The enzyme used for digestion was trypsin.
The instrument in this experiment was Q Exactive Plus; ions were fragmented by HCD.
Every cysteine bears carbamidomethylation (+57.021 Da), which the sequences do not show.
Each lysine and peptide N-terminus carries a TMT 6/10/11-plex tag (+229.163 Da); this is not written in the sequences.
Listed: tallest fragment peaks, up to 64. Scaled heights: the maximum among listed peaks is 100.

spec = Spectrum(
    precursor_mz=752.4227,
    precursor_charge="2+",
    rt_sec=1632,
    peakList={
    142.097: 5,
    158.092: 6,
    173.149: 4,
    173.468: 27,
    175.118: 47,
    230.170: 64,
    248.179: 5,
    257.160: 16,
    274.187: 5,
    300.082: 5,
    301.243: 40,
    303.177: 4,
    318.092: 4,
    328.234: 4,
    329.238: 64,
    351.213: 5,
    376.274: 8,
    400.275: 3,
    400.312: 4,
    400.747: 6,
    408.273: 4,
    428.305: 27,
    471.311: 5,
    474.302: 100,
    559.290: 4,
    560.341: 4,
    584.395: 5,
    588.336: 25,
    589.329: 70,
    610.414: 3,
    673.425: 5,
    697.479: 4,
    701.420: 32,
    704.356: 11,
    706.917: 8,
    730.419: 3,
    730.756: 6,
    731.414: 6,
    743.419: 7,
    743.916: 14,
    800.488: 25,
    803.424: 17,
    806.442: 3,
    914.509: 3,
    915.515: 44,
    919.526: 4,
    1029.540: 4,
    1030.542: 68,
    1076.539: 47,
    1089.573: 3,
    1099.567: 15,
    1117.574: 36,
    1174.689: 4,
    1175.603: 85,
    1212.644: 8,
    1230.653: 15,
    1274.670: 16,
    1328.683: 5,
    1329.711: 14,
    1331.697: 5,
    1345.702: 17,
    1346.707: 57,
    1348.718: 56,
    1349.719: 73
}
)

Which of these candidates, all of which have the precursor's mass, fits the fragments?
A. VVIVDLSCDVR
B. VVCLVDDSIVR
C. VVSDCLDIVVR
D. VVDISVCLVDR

Option B.

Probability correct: 99%
Peak labels: 175.118 = y1 | 274.187 = y2 | 474.302 = y4 | 589.329 = y5 | 704.356 = y6 | 803.424 = y7 | 1076.539 = y9 | 1175.603 = y10 | 329.238 = b1 | 428.305 = b2 | 588.336 = b3 | 701.420 = b4 | 800.488 = b5 | 915.515 = b6 | 1030.542 = b7 | 1117.574 = b8 | 1230.653 = b9 | 158.092 = y1-NH3 | 257.160 = y2-NH3 | 1099.567 = b8-H2O | 1212.644 = b9-H2O | 301.243 = a1 | 400.312 = a2 | 560.341 = a3 | 673.425 = a4 | 1089.573 = a8 | 743.419 = parent-H2O²⁺ | 743.916 = parent-NH3²⁺ | 300.082 = int DDS-H2O | 318.092 = int DDS | 230.170 = cleaved tag
Likely also present: VAAILTEAEK, charge 2, m/z 751.96; its peaks: 376.274 = y1 | 400.275 = b2 | 471.311 = b3 | 584.395 = b4 | 697.479 = b5 | 806.442 = y5 | 919.526 = y6 | 1174.689 = y9